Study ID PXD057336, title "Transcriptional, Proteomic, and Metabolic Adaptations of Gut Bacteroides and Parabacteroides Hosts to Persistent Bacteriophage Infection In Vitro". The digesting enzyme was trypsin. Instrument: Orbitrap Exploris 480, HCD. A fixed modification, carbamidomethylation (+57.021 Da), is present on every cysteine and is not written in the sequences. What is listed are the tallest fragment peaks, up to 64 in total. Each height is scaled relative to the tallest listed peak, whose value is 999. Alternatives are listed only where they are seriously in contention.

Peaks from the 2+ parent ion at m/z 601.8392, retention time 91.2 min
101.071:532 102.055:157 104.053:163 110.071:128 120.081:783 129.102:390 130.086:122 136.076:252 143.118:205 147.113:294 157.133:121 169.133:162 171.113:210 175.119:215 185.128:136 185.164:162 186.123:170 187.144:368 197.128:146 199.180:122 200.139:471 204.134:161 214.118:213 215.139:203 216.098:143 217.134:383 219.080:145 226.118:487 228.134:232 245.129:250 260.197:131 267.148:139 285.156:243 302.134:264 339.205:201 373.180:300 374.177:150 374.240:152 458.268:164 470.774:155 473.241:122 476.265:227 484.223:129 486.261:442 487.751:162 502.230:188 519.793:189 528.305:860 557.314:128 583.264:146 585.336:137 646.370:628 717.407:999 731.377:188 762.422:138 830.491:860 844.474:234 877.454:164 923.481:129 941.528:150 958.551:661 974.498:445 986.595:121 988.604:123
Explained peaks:
y1 +R: 175.119
y4 +MIG: 476.265
y6 +GI: 646.370
y7 +A: 717.407
y8 +L: 830.491
y9 +Q: 958.551
y10²⁺ +P: 528.305
b2 +FP: 245.129
y9-NH3: 941.528
y10-NH3²⁺: 519.793
a2: 217.134
int PQL: 339.205
immonium Q: 101.071
immonium M: 104.053
immonium F: 120.081
Hits:
#1 FPQLAGIMIGR - 0.99
Formula: C55H91N15O13S | Theoretical neutral mass: 1201.6641 Da | Error: -0.3 ppm | Share of listed intensity explained: 42% | Cleavages seen: 7 of 10 | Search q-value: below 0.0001 | Precursor neutral mass: 1201.664 Da